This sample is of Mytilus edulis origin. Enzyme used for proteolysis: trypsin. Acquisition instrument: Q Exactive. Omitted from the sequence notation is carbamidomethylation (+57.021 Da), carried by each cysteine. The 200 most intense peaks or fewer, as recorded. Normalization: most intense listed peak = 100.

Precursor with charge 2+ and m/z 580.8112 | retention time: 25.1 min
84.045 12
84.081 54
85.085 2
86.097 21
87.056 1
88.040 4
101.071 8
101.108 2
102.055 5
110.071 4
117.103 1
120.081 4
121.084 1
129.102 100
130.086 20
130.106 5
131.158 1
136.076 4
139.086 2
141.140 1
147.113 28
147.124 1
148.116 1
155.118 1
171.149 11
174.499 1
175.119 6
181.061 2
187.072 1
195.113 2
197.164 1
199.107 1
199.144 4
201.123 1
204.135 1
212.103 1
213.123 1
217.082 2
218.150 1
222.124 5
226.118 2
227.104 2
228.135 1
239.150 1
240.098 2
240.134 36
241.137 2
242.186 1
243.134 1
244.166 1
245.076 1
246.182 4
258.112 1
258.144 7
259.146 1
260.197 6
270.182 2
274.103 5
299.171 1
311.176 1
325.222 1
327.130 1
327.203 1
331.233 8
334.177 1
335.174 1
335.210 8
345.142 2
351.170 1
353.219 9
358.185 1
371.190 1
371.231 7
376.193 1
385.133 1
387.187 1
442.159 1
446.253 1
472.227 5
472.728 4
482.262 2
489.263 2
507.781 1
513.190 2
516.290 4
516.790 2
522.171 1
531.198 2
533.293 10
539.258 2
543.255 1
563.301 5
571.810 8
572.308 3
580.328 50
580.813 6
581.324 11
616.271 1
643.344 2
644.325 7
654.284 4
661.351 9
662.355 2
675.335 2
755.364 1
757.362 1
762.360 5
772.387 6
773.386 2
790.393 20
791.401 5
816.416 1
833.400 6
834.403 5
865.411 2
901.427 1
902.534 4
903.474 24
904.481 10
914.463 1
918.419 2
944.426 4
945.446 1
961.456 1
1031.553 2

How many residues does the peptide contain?
The peptide has 10 residues.

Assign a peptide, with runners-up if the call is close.
1) EKLEQSDALK (99%)

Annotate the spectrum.
imm(E-H2O): 84.045
imm(K-NH3): 84.081
imm(K-NH3) isotope: 85.085
imm(L/I): 86.097
imm(D): 88.040
imm(Q): 101.071
imm(K): 101.108
a1: 102.055
y1-H2O: 129.102
y1-NH3: 130.086
y1-H2O isotope: 130.106
y1: 147.113
y1 isotope: 148.116
int. DA: 187.072
b2-H2O: 240.134
b2-H2O isotope: 241.137
y2-H2O: 242.186
int. LE: 243.134
b2: 258.144
b2 isotope: 259.146
y2: 260.197
int. SDA: 274.103
int. EQS-H2O: 327.130
y3: 331.233
int. EQS: 345.142
b3-H2O: 353.219
b6(2+): 358.185
int. LEQ: 371.190
b3: 371.231
y7-NH3(2+): 387.187
b4-H2O: 482.262
y9-NH3(2+): 507.781
y9(2+): 516.290
y9(2+) isotope: 516.790
y5: 533.293
precursor-H2O(2+): 571.810
precursor-H2O(2+) isotope: 572.308
precursor(2+): 580.813
y6-H2O: 643.344
y6-NH3: 644.325
y6: 661.351
y6 isotope: 662.355
y7-H2O: 772.387
y7-H2O isotope: 773.386
y7: 790.393
y7 isotope: 791.401
b8: 901.427
y8: 903.474
y8 isotope: 904.481
Apparently also in the isolation window: VVQASGEAEAAK/2 at m/z 580.31, with b2 199.144, y2 218.150, b3 327.203, y5 489.263, y7 675.335, y8 762.360, y9 833.400, y10 961.456